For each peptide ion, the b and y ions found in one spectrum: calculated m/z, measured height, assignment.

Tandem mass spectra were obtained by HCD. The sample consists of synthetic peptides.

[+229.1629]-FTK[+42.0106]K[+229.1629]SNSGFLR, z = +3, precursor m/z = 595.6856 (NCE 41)
(175.119,999) [y1]
(288.203,70) [y2]
(377.239,250) [b1]
(435.271,40) [y3]
(478.286,90) [b2]
(492.293,90) [y4]
(503.328,220) [b4++]
(546.845,80) [b5++]
(569.333,60) [y8++]
(579.325,100) [y5]
(603.866,180) [b6++]
(647.382,170) [b7++]
(648.392,130) [b3]
(654.385,100) [y9++]
(675.893,440) [b8++]
(693.368,70) [y6]
(704.909,180) [y10++]
(749.427,130) [b9++]
(780.400,170) [y7]
(805.969,130) [b10++]
(1137.658,30) [y8]

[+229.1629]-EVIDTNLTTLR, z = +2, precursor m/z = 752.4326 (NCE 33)
(175.119,480) [y1]
(288.203,80) [y2]
(359.213,739) [b1]
(389.251,50) [y3]
(458.281,440) [b2]
(490.298,70) [y4]
(571.365,250) [b3]
(603.382,50) [y5]
(686.392,949) [b4]
(717.425,60) [y6]
(787.440,140) [b5]
(818.473,999) [y7]
(901.483,310) [b6]
(933.500,190) [y8]
(1014.567,140) [b7]
(1046.584,290) [y9]
(1115.615,80) [b8]
(1145.652,330) [y10]
(1216.662,60) [b9]

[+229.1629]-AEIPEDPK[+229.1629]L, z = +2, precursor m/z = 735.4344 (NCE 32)
(301.207,60) [b1]
(430.250,290) [b2]
(489.360,30) [y2]
(543.334,320) [b3]
(586.413,999) [y3]
(669.887,60) [b8++]
(701.440,50) [y4]
(769.429,60) [b5]
(830.482,20) [y5]
(884.456,709) [b6]
(927.535,320) [y6]
(1040.619,40) [y7]
(1169.661,30) [y8]

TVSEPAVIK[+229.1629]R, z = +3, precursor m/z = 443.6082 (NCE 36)
(175.119,310) [y1]
(201.123,90) [b2]
(372.768,20) [y4++]
(408.287,50) [y5++]
(456.813,999) [y6++]
(521.335,60) [y7++]
(532.377,20) [y2]
(564.851,749) [y8++]
(614.385,60) [y9++]
(645.461,40) [y3]
(744.529,40) [y4]
(815.566,60) [y5]
(912.619,200) [y6]

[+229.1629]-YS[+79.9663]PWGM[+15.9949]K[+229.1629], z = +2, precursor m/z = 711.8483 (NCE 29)
(376.276,290) [y1]
(393.234,410) [b1]
(432.236,20) [y5++]
(523.311,50) [y2]
(560.232,729) [b2]
(580.333,210) [y3]
(766.412,40) [y4]
(843.364,70) [b4]
(863.465,999) [y5]
(900.385,40) [b5]
(1047.421,20) [b6]

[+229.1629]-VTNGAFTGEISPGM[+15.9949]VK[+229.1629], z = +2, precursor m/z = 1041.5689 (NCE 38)
(329.239,846) [b1]
(376.276,999) [y1]
(430.286,361) [b2]
(475.344,361) [y2]
(544.329,375) [b3]
(601.351,389) [b4]
(672.388,652) [b5]
(679.401,14) [y4]
(776.454,278) [y5]
(819.456,444) [b6]
(863.486,125) [y6]
(920.504,236) [b7]
(976.570,42) [y7]
(977.525,166) [b8]
(1106.568,583) [b9]
(1162.634,28) [y9]
(1219.652,319) [b10]
(1263.682,42) [y10]
(1306.684,291) [b11]
(1410.750,28) [y11]
(1460.758,28) [b13]

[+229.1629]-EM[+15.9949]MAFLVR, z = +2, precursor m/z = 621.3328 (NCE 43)
(175.119,999) [y1]
(274.187,70) [y2]
(359.213,290) [b1]
(387.271,50) [y3]
(506.248,50) [b2]
(534.340,50) [y4]
(605.377,100) [y5]
(637.289,80) [b3]
(708.326,90) [b4]
(736.417,80) [y6]
(855.394,60) [b5]
(968.478,10) [b6]

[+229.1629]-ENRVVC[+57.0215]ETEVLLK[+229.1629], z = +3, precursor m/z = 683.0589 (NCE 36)
(315.182,95) [b3++]
(359.213,95) [b1]
(376.276,666) [y1]
(414.250,48) [b5++]
(489.360,714) [y2]
(494.266,48) [b6++]
(558.787,238) [b7++]
(602.444,619) [y3]
(609.311,190) [b8++]
(673.832,999) [b9++]
(701.512,333) [y4]
(723.366,666) [b10++]
(779.908,380) [b11++]
(830.555,143) [y5]
(836.451,143) [b12++]
(844.982,143) [y12++]
(931.603,143) [y6]
(1060.645,48) [y7]
(1220.676,48) [y8]
(1346.657,143) [b9]
(1445.726,95) [b10]
(1558.810,48) [b11]

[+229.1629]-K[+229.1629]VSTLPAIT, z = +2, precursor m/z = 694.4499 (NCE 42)
(233.150,70) [y2]
(401.239,30) [y4]
(437.792,799) [b4++]
(494.334,999) [b5++]
(542.860,170) [b6++]
(578.379,260) [b7++]
(587.428,230) [b1]
(686.497,110) [b2]
(773.529,170) [b3]
(874.576,340) [b4]
(987.660,260) [b5]
(1084.713,30) [b6]
(1155.750,70) [b7]

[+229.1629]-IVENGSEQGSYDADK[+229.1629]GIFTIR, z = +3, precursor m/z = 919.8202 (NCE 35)
(175.119,651) [y1]
(288.203,93) [y2]
(343.254,953) [b1]
(389.251,116) [y3]
(442.323,511) [b2]
(532.345,999) [y7++]
(536.319,116) [y4]
(571.365,418) [b3]
(589.858,70) [y8++]
(625.377,883) [y9++]
(649.403,46) [y5]
(682.890,70) [y10++]
(685.408,186) [b4]
(706.425,209) [y6]
(742.430,232) [b5]
(764.422,70) [y11++]
(807.938,46) [y12++]
(829.462,325) [b6]
(836.449,93) [y13++]
(900.478,93) [y14++]
(958.504,302) [b7]
(1008.515,46) [y16++]
(1026.518,46) [b15++]
(1037.026,93) [y17++]
(1055.029,70) [b16++]
(1063.682,349) [y7]
(1086.563,163) [b8]
(1094.048,139) [y18++]
(1111.571,70) [b17++]
(1143.584,93) [b9]
(1158.569,116) [y19++]
(1178.709,70) [y8]
(1185.105,46) [b18++]
(1208.103,209) [y20++]
(1230.616,70) [b10]
(1235.629,46) [b19++]
(1249.747,209) [y9]
(1292.171,163) [b20++]
(1364.774,93) [y10]
(1508.707,186) [b12]
(1527.837,70) [y11]
(1614.869,46) [y12]
(1671.890,139) [y13]
(1694.771,163) [b14]

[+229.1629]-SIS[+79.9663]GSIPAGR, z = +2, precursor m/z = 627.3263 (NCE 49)
(175.119,999) [y1]
(232.140,170) [y2]
(257.161,40) [y5++]
(303.178,80) [y3]
(317.202,859) [b1]
(400.230,819) [y4]
(430.286,230) [b2]
(469.229,30) [y9++]
(513.314,120) [y5]
(600.346,60) [y6]
(657.368,130) [y7]

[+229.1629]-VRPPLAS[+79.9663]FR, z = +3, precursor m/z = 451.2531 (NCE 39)
(175.119,999) [y1]
(243.174,380) [b2++]
(291.700,70) [b3++]
(322.187,440) [y2]
(329.239,360) [b1]
(340.226,70) [b4++]
(396.768,220) [b5++]
(432.287,290) [b6++]
(485.340,90) [b2]

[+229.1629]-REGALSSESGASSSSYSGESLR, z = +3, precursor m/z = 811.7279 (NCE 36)
(175.119,250) [y1]
(258.161,30) [b2++]
(286.671,20) [b3++]
(288.203,30) [y2]
(322.190,20) [b4++]
(375.235,220) [y3]
(378.732,60) [b5++]
(386.271,40) [b1]
(422.248,110) [b6++]
(465.764,170) [b7++]
(504.278,50) [y4]
(515.314,20) [b2]
(530.285,639) [b8++]
(561.299,260) [y5]
(572.335,30) [b3]
(573.801,410) [b9++]
(602.312,999) [b10++]
(637.831,639) [b11++]
(643.372,60) [b4]
(648.331,639) [y6]
(681.347,380) [b12++]
(724.863,150) [b13++]
(756.457,100) [b5]
(768.379,130) [b14++]
(811.394,619) [y7]
(811.895,240) [b15++]
(843.489,80) [b6]
(893.426,70) [b16++]
(898.427,649) [y8]
(930.521,80) [b7]
(936.942,60) [b17++]
(965.453,50) [b18++]
(985.458,689) [y9]
(1029.974,80) [b19++]
(1059.563,200) [b8]
(1072.491,669) [y10]
(1073.490,330) [b20++]
(1146.595,60) [b9]
(1159.523,859) [y11]
(1203.617,180) [b10]
(1230.560,220) [y12]
(1274.654,100) [b11]
(1287.581,270) [y13]
(1361.686,50) [b12]
(1374.613,310) [y14]
(1448.718,20) [b13]
(1503.656,50) [y15]
(1590.688,30) [y16]